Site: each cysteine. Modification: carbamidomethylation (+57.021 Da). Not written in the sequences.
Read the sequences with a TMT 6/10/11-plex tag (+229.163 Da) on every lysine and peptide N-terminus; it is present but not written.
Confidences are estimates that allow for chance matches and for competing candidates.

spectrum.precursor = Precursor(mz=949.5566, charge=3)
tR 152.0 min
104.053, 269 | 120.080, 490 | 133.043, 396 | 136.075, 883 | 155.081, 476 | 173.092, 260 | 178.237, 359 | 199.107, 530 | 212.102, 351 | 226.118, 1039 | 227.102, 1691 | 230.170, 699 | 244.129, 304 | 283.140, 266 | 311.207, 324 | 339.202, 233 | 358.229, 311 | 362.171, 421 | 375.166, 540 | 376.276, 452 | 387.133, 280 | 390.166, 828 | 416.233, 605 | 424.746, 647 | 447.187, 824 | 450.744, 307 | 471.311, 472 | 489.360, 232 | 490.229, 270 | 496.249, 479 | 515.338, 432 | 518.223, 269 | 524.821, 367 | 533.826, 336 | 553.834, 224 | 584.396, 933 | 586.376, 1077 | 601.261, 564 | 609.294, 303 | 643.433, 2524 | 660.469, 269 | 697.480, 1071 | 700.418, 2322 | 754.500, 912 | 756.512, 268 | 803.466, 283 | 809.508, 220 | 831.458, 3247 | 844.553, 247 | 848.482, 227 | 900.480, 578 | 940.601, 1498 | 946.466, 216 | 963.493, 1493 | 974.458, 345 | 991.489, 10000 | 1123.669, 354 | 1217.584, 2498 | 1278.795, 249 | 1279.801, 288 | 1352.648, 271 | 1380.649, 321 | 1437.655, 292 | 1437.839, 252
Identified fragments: 489.360 [y2 +KL] | 643.433 [y4 +PG] | 756.512 [y5 +L] | 940.601 [y7 +PS] | 1278.795 [y11] | 358.229 [b1 +Q] | 471.311 [b2 +I] | 584.396 [b3 +L] | 697.480 [b4 +L] | 754.500 [b5 +G] | 1123.669 [b9] | 104.053 [M immonium] | 230.170 [whole tag] | 1279.801 [y11 iso1]
Shortlist: {"QILLGPNTGLSGGMPGALPSLPGKL": 0.99}
Formula: C123[13C]8H222N30[15N]2O35S
Monoisotopic mass: 2845.6505 Da
Precursor mass error: -0.9 ppm
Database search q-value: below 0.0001
Protein match: Mitochondrial import receptor subunit TOM22 homolog (TOMM22, A0ABI7YIF1)
Residues: 169-193
Species: Felis catus

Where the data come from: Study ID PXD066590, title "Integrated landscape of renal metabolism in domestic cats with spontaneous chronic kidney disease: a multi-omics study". Species: Felis catus. Conditions of this sample: material: kidney medulla. Digestion was done with trypsin. Measured on Orbitrap Fusion Lumos.